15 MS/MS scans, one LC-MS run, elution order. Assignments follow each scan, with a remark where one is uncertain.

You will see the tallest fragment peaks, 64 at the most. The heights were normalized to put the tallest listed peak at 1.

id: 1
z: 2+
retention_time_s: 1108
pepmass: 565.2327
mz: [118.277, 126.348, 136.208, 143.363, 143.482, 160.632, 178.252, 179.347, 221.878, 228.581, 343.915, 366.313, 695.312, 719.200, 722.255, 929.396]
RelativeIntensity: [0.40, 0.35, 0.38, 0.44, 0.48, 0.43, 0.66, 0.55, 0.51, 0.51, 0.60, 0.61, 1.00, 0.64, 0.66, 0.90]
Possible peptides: {"EASM(ox)GQGYDR": "50%"}
Peak annotations: 695.31 (y6) | 929.40 (y8)

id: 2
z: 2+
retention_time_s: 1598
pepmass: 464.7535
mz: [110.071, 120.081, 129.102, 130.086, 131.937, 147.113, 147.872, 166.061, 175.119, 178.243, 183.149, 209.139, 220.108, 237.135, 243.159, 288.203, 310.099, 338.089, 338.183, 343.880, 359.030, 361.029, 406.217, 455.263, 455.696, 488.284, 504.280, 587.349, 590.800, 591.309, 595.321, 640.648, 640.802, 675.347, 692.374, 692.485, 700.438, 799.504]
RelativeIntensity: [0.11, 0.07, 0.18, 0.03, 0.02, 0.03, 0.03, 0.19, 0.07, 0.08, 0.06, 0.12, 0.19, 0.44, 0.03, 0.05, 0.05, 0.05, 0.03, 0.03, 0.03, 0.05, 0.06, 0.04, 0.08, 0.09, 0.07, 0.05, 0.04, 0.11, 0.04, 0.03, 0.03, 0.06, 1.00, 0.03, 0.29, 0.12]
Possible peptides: {"VHPGVTYR": "65%"}
Peak annotations: 110.07 (Imm-H) | 175.12 (y1) | 209.14 (a2) | 237.14 (b2) | 338.18 (y2) | 406.22 (y7-H2O 2+) | 595.32 (y5) | 675.35 (y6-NH3) | 692.37 (y6)
Likely co-fragmented peptide: KVLVQNVK [z=2] - 147.11 (y1) | 488.28 (y4) | 587.35 (y5) | 700.44 (y6) | 799.50 (y7)

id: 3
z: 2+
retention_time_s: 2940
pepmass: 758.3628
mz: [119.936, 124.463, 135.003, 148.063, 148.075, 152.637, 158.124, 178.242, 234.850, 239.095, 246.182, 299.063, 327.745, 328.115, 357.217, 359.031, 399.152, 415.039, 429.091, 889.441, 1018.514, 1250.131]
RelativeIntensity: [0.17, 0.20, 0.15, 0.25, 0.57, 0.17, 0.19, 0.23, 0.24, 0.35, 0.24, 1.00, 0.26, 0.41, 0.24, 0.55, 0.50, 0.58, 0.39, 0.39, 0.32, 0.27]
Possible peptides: {"(pyro)-QSEAVEEEKQEVK": "80%"}
Peak annotations: 246.18 (y2) | 328.12 (b3) | 357.22 (y3-H2O) | 399.15 (b4) | 1018.51 (y8)

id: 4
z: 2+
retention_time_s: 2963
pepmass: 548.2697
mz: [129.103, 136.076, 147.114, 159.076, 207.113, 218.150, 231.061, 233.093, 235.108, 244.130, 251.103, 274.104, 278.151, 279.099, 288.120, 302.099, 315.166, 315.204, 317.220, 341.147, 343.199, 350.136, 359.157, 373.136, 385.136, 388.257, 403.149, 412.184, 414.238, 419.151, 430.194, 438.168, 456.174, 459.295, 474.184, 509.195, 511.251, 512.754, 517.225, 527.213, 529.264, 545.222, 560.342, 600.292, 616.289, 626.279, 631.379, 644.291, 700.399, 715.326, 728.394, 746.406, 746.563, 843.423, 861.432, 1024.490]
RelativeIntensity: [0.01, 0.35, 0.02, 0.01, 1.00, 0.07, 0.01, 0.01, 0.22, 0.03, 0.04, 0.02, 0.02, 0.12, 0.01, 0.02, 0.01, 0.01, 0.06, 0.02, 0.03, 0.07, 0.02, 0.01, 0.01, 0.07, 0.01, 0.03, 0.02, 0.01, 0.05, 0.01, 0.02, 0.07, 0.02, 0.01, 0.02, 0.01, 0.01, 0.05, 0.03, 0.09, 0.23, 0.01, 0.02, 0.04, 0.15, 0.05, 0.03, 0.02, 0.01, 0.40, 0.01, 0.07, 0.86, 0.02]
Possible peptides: {"SFDDDKQIK": "40%"}
Peak annotations: 129.10 (y1-H2O) | 147.11 (y1) | 207.11 (a2) | 231.06 (DD internal) | 235.11 (b2) | 244.13 (DK internal) | 350.14 (b3) | 359.16 (DDK internal) | 388.26 (y3) | 474.18 (DDDK internal) | 631.38 (y5) | 728.39 (y6-H2O) | 746.41 (y6) | 843.42 (y7-H2O) | 861.43 (y7)

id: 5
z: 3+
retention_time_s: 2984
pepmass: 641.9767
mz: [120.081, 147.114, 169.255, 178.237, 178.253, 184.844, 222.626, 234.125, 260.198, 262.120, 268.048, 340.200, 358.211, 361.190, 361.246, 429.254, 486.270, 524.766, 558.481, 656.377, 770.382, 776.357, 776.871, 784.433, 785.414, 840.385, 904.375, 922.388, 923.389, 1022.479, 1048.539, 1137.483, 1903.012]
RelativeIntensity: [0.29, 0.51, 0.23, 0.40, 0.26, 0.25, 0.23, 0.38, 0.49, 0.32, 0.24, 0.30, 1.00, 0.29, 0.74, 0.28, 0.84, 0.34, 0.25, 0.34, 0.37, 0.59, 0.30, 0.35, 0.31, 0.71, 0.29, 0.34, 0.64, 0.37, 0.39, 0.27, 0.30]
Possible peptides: {"RQQM(ox)M(ox)AGSFAGAAVGAPGGK": "90%"}
Intensity explained: 32%
Peak annotations: 120.08 (Imm-F) | 147.11 (y1) | 340.20 (y4-H2O) | 358.21 (y4) | 486.27 (y6) | 656.38 (y8) | 784.43 (y10) | 904.38 (b8-H2O) | 922.39 (b8)

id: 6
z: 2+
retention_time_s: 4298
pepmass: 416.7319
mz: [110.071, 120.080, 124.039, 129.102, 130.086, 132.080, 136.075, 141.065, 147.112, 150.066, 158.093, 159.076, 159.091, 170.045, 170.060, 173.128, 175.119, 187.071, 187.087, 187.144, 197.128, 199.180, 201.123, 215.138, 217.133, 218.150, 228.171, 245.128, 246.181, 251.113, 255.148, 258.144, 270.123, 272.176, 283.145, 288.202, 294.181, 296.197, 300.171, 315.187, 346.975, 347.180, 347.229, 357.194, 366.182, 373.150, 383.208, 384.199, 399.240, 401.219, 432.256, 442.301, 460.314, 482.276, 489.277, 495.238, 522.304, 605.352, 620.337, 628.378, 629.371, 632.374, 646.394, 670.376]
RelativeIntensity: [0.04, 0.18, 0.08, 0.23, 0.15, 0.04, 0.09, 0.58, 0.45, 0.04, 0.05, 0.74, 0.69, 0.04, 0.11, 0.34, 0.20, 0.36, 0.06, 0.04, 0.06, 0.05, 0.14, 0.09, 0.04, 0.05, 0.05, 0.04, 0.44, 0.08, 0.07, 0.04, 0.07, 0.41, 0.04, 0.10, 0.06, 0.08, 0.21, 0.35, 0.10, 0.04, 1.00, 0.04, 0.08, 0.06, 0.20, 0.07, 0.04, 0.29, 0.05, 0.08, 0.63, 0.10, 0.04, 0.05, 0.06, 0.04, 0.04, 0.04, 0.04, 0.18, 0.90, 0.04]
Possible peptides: {"GEWITVK": "85%"}
Intensity explained: 72%
Peak annotations: 129.10 (y1-H2O) | 130.09 (y1-NH3) | 147.11 (y1) | 159.08 (a2) | 159.09 (Imm-W) | 173.13 (TV-CO internal) | 187.07 (b2) | 187.14 (IT-CO internal) | 197.13 (IT-H2O internal) | 201.12 (TV internal) | 215.14 (IT internal) | 228.17 (y2-H2O) | 246.18 (y2) | 272.18 (WI-CO internal) | 300.17 (WI internal) | 315.19 (y5-NH3 2+) | 347.23 (y3) | 373.15 (b3) | 383.21 (WIT-H2O internal) | 401.22 (WIT internal) | 442.30 (y4-H2O) | 460.31 (y4) | 628.38 (y5-H2O) | 629.37 (y5-NH3) | 646.39 (y5)

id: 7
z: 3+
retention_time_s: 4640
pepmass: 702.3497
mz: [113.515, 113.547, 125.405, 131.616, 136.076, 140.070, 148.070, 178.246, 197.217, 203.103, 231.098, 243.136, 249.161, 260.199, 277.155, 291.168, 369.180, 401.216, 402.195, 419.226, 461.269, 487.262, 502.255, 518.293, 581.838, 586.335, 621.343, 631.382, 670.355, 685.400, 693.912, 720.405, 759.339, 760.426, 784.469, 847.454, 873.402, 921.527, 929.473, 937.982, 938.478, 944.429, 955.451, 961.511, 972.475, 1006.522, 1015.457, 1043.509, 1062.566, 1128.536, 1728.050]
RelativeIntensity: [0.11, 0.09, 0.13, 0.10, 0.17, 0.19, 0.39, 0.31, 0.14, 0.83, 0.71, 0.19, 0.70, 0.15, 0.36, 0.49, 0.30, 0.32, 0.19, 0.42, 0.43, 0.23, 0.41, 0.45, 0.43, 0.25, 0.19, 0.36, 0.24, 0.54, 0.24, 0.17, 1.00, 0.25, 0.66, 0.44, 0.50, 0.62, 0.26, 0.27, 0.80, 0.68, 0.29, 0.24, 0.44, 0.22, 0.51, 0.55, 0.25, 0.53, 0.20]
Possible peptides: no reliable match

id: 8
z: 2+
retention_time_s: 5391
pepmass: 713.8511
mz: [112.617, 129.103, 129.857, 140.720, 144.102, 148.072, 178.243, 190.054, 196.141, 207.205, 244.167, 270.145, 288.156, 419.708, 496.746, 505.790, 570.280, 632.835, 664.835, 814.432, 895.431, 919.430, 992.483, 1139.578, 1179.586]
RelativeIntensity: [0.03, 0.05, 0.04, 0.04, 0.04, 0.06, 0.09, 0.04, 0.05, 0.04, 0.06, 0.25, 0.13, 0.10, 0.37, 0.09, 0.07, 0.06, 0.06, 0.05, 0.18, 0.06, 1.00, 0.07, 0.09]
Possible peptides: {"SSLFPGPEEGGPPR": "90%"}
Intensity explained: 67%
Peak annotations: 270.15 (b3-H2O) | 288.16 (b3) | 419.71 (y8 2+) | 496.75 (y10 2+) | 570.28 (y11 2+) | 895.43 (y9) | 992.48 (y10)

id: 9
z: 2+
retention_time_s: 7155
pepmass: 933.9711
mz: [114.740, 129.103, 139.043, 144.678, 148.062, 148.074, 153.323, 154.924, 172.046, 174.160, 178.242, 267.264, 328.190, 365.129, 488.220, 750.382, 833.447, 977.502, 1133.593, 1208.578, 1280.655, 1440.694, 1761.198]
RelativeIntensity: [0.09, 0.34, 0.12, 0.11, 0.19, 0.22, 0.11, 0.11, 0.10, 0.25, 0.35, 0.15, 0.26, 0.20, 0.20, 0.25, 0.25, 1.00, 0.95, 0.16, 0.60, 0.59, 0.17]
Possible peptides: {"VDIVC(cam)FGVGSSGTVTGVGR": "90%"}
Intensity explained: 60%
Peak annotations: 328.19 (b3) | 365.13 (C(cam)FG internal) | 488.22 (DIVC(cam) internal) | 833.45 (y9) | 977.50 (y11) | 1133.59 (y13) | 1280.66 (y14) | 1440.69 (y15)

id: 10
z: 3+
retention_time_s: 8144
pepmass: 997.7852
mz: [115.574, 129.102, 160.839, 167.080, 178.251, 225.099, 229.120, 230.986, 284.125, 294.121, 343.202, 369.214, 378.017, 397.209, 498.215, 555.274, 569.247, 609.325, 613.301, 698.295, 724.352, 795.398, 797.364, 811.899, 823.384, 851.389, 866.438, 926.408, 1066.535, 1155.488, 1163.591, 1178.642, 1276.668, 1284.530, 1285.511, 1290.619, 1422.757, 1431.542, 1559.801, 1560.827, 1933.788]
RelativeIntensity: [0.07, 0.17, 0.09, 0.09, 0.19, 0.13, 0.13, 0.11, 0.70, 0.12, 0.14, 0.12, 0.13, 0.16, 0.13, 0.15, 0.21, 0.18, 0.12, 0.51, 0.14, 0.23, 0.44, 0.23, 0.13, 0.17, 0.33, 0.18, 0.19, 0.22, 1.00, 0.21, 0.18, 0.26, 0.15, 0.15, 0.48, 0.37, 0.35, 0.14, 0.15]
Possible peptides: unidentified

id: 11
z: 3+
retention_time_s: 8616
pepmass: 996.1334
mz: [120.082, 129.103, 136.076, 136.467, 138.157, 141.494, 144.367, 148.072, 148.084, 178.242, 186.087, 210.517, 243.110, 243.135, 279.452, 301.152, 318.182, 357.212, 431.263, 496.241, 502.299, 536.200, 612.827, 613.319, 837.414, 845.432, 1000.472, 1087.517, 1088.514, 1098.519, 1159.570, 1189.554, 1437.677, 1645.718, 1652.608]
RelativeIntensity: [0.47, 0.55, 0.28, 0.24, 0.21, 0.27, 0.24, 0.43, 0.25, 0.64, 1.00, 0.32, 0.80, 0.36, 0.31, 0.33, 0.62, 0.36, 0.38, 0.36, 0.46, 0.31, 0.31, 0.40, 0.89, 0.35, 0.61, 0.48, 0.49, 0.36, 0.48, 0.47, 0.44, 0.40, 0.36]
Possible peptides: {"NAGLEPSSIIDEVTGNSNTSYGYDALNGK": "90%"}
Intensity explained: 50%
Peak annotations: 129.10 (y1-H2O) | 136.08 (Imm-Y) | 186.09 (b2) | 243.11 (b3) | 243.14 (y5-NH3 2+) | 301.15 (y3-NH3) | 318.18 (y3) | 431.26 (y4) | 502.30 (y5) | 613.32 (PSSIID internal) | 837.41 (y8) | 1000.47 (y9) | 1087.52 (y10) | 1088.51 (y10 isotope)

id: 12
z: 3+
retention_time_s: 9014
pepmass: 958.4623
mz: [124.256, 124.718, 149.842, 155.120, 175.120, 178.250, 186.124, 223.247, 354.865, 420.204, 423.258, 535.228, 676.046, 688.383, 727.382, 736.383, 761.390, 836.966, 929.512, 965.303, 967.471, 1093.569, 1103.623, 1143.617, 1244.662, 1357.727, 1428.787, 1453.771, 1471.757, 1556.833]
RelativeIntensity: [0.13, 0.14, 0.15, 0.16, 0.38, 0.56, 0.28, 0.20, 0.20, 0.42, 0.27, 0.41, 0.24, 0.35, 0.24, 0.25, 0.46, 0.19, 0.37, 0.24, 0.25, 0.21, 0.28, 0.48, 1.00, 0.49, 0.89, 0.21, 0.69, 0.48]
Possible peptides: unidentified

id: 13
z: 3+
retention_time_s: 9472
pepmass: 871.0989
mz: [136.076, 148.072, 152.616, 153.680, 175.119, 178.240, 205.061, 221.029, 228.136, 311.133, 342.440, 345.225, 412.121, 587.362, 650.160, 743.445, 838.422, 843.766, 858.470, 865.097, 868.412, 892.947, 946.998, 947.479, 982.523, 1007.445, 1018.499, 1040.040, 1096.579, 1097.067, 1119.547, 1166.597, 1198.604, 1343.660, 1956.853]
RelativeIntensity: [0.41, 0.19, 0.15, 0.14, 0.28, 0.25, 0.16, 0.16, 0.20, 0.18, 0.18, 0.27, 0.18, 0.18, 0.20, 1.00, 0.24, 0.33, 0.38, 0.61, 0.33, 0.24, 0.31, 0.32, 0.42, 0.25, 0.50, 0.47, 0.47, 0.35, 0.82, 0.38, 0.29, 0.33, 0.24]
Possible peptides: no peptide assigned

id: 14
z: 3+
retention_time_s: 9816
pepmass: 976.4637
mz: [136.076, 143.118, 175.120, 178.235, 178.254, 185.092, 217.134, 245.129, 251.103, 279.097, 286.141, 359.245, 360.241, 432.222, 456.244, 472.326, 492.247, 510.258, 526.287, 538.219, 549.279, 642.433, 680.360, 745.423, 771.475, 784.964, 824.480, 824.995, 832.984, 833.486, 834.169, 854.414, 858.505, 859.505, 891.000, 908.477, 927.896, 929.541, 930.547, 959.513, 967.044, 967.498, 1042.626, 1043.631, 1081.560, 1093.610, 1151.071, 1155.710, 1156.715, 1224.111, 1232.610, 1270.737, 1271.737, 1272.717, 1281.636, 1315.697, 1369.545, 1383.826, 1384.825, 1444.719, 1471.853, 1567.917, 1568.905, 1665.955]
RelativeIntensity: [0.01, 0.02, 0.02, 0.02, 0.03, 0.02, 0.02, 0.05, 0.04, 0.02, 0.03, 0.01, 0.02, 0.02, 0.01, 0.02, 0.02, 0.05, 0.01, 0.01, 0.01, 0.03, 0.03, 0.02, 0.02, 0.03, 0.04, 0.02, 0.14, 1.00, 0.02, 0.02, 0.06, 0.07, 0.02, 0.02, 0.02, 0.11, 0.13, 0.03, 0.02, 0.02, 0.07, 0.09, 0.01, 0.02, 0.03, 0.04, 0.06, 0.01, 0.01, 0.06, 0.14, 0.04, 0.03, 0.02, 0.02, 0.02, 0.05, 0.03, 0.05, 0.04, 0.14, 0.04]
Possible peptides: not identified
Seems to contain ions of: GIDPPSLDLLASEGILALR [z=2] - 175.12 (y1) | 286.14 (b3) | 472.33 (y4) | 642.43 (y6) | 680.36 (b7) | 771.48 (y7) | 858.51 (y8) | 908.48 (b9) | 929.54 (y9) | 1042.63 (y10) | 1155.71 (y11) | 1270.74 (y12) | 1383.83 (y13)

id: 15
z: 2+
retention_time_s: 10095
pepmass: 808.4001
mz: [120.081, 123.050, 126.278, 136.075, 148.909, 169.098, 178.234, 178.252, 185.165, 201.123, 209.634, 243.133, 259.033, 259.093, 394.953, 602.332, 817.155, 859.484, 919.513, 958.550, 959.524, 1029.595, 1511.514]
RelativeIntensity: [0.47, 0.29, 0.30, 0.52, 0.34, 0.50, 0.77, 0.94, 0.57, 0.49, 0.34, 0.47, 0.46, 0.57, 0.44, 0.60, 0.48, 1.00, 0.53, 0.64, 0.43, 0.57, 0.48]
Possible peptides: no reliable match

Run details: This one is from Caenorhabditis elegans. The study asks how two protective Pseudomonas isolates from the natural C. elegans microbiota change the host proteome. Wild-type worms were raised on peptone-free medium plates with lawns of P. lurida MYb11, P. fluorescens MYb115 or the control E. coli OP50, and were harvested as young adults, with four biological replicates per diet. Sample conditions: material: whole body; genotype: wild type; treatment: Escherichia coli OP50 (control); time: 12 h post L4 (young adult); medium: peptone-free medium plates. The digesting enzyme was trypsin. Which instrument and fragmentation? Orbitrap Fusion Lumos and HCD.